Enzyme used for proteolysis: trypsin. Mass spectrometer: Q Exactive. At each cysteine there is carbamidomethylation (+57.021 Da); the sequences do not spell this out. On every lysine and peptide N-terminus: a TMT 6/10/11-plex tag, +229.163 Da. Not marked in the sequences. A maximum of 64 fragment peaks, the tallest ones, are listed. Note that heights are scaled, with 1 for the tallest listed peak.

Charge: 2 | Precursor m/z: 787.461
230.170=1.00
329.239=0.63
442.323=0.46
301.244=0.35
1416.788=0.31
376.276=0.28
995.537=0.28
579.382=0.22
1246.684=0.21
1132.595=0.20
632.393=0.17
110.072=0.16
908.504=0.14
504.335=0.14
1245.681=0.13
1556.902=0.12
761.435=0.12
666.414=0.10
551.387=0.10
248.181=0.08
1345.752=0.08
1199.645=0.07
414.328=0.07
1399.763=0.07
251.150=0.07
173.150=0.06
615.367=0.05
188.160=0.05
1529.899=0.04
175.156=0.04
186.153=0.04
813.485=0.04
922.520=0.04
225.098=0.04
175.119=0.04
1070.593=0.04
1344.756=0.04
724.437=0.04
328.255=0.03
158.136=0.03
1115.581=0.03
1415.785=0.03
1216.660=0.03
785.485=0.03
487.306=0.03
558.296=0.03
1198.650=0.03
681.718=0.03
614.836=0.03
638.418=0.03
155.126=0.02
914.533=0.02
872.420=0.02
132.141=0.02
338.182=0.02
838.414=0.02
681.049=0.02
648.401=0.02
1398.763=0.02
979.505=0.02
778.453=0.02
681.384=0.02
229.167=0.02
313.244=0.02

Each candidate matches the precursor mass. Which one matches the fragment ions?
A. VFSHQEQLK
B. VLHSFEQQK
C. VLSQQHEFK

Choice B, VLHSFEQQK.

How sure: 99%
Interpreted peaks:
230.170 cleaved tag
329.239 b1
442.323 b2
301.244 a1
376.276 y1
995.537 y6
579.382 b3
1132.595 y7
632.393 y3
110.072 immonium H
908.504 y5
504.335 y2
1245.681 y8
761.435 y4
666.414 b4
551.387 a3
414.328 a2
251.150 internal LH
615.367 y3-NH3
813.485 b5
225.098 internal HS
1070.593 b7
785.485 a5
487.306 y2-NH3
1198.650 b8
614.836 y8-NH3++
638.418 a4
338.182 internal LHS
648.401 b4-H2O
778.453 p-H2O++